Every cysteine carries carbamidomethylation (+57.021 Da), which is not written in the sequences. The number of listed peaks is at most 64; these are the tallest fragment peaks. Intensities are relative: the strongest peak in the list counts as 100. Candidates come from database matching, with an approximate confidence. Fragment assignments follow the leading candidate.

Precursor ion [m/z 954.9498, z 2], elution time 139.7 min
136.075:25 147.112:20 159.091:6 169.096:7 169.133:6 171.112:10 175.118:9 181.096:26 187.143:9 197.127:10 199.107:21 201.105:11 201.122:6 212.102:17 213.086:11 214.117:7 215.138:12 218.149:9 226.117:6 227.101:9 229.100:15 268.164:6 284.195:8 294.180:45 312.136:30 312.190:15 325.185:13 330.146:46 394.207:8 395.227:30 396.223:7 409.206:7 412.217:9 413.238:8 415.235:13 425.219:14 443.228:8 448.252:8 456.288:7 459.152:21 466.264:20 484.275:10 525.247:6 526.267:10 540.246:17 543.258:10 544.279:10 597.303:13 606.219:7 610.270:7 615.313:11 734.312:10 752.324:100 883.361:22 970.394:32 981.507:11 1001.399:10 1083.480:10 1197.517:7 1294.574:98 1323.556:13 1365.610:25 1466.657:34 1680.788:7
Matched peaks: 147.112 -> y1, 169.096 -> internal-AP, 171.112 -> internal-PT-28, 181.096 -> internal-PT-18, 187.143 -> internal-TI-28, 197.127 -> internal-TI-18, 199.107 -> internal-PT, 201.105 -> a2, 201.122 -> internal-IS, 212.102 -> internal-PN, 213.086 -> internal-PD, 215.138 -> internal-TI, 229.100 -> b2, 294.180 -> y2, 312.136 -> b3-18, 312.190 -> internal-PTI, 325.185 -> internal-PNI, 330.146 -> b3, 396.223 -> internal-APNI, 409.206 -> y3, 412.217 -> internal-PNIS, 413.238 -> internal-PTIT, 415.235 -> a4, 425.219 -> b4-18, 443.228 -> b4, 459.152 -> internal-PDMD, 484.275 -> internal-PTITA, 526.267 -> b5-18, 540.246 -> y4, 543.258 -> internal-PNISM, 544.279 -> b5, 597.303 -> b6-18, 606.219 -> internal-PDMDF, 615.313 -> b6, 734.312 -> y6-18, 752.324 -> y6, 883.361 -> y7, 970.394 -> y8, 1083.480 -> y9, 1197.517 -> y10, 1294.574 -> y11, 1365.610 -> y12, 1466.657 -> y13, 1680.788 -> y15
Peptide: MPTITAPNISMPDMDFK
Estimated confidence: near certain
Also possible: none in contention
Theoretical neutral mass: 1907.8831 Da
Cleavages seen: 14 of 16
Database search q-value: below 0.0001
Protein: AHNAK nucleoprotein (AHNAK, A0A671VWS5)
Location: 1326-1342
Taxon: Sparus aurata

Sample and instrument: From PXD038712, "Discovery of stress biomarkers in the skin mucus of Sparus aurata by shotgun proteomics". The sample derives from Sparus aurata. Sample conditions: material: skin mucus; treatment: hypoxia. The proteins underwent trypsin digestion. Instrument: Q Exactive.